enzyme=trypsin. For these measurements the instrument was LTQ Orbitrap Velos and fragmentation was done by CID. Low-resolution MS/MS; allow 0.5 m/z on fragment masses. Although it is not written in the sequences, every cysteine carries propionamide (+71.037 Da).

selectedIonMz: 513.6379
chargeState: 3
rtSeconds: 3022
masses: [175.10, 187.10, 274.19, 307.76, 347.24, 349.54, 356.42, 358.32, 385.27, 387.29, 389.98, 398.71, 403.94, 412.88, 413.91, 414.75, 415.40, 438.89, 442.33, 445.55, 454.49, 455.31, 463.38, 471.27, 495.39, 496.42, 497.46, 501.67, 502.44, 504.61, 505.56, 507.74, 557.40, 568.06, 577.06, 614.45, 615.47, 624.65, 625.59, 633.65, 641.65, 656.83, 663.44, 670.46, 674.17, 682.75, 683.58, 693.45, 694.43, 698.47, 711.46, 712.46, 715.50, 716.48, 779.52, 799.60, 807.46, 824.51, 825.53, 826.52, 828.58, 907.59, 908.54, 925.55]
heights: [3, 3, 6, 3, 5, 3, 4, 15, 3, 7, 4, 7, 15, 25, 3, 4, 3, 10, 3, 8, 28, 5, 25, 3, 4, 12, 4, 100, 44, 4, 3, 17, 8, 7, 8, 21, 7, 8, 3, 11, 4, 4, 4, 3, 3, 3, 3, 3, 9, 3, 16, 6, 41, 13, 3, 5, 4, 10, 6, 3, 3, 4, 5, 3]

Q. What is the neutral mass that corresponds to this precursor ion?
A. Applying (m/z − 1.00728) × 3 yields 1537.892 Da.

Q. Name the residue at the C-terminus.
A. R, arginine.

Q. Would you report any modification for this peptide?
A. No, there is none to report.

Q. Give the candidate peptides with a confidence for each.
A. QERPSLITLNLVR [0.99]

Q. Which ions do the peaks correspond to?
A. y1 (175.10) | y2 (274.19) | b6++ (356.42) | y6++ (358.32) | y3 (387.29) | b7-H2O++ (403.94) | b7++ (412.88) | b8-H2O++ (454.49) | b8++ (463.38) | prec-H2O+++ (507.74) | b10++ (577.06) | y5 (614.45) | y5 isotope (615.47) | b11++ (633.65) | y11++ (641.65) | b6-H2O (693.45) | b6-NH3 (694.43) | b6 (711.46) | b6 isotope (712.46) | y6 (715.50) | y6 isotope (716.48) | b7 (824.51) | b7 isotope (825.53) | y7 (828.58) | b8-H2O (907.59) | b8 (925.55)

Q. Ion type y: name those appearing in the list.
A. y1, y2, y3, y5, y6, y7 and y11.